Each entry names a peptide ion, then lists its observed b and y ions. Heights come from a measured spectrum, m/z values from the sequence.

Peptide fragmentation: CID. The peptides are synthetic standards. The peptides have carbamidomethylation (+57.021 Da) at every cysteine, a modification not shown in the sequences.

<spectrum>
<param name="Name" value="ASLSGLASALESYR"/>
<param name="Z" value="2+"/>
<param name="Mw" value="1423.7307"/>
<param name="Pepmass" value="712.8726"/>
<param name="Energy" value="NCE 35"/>
<mz>272.160 338.182 359.193 413.209 416.214 425.214 505.269 529.298 533.780 554.257 577.296 600.335 633.838 667.341 677.354 687.367 738.378 758.404 825.410 871.488 896.447 1000.531 1009.531 1066.553 1087.563 1153.585 1250.626 1266.669 1353.701</mz>
<ab>0.8 15.4 4.9 0.8 2.5 44.3 0.5 25.0 0.4 56.7 5.9 24.2 16.3 63.3 2.2 12.2 45.0 15.3 100.0 19.1 84.2 19.8 14.0 23.8 9.5 13.3 2.5 0.6 0.1</ab>
<label>"b3" "y2" "b4" "y7^2" "b5" "y3" "y9^2" "b6" "y10^2" "y4" "y11^2" "b7" "y12^2" "y5" "y13^2" "b8" "y6" "b9" "y7" "b10" "y8" "b11" "y9" "y10" "b12" "y11" "b13" "y12" "y13"</label>
</spectrum>

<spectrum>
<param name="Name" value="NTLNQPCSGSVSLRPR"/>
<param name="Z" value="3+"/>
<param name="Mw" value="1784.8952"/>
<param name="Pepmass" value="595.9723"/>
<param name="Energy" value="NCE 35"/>
<mz>175.119 216.098 271.182 272.172 314.698 329.182 364.232 407.748 428.273 436.259 443.225 479.775 541.357 559.790 571.283 608.317 628.389 668.336 672.346 727.457 729.368 757.873 785.910 814.489 828.367 836.433 871.511 915.399 958.543 972.420 1118.573 1215.626</mz>
<ab>0.5 5.8 0.3 0.9 0.8 6.9 1.0 0.7 0.6 2.6 4.0 2.6 1.1 5.3 10.2 70.5 0.3 1.1 23.3 0.8 100.0 1.4 53.2 0.4 1.4 1.9 0.1 0.4 0.3 0.2 0.1 0.1</ab>
<label>"y1" "b2" "y4^2" "y2" "y5^2" "b3" "y6^2" "y7^2" "y3" "y8^2" "b4" "y9^2" "y4" "y10^2" "b5" "y11^2" "y5" "b6" "y12^2" "y6" "y13^2" "b14^2" "y14^2" "y7" "b7" "y15^2" "y8" "b8" "y9" "b9" "y10" "y11"</label>
</spectrum>

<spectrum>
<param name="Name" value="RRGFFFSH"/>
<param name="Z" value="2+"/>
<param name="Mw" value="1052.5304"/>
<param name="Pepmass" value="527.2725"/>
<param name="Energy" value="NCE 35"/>
<mz>156.077 243.109 259.153 269.126 313.210 332.688 370.231 371.171 390.177 406.222 449.738 537.246 664.368 684.314 741.336 811.436 897.437 898.468</mz>
<ab>44.6 31.3 3.8 4.3 20.4 12.0 6.8 15.7 19.8 86.8 100.0 5.3 12.2 14.1 31.3 19.4 31.4 36.2</ab>
<label>"y1" "y2" "b4^2" "y4^2" "b2" "b5^2" "b3" "y6^2" "y3" "b6^2" "b7^2" "y4" "b5" "y5" "y6" "b6" "y7" "b7"</label>
</spectrum>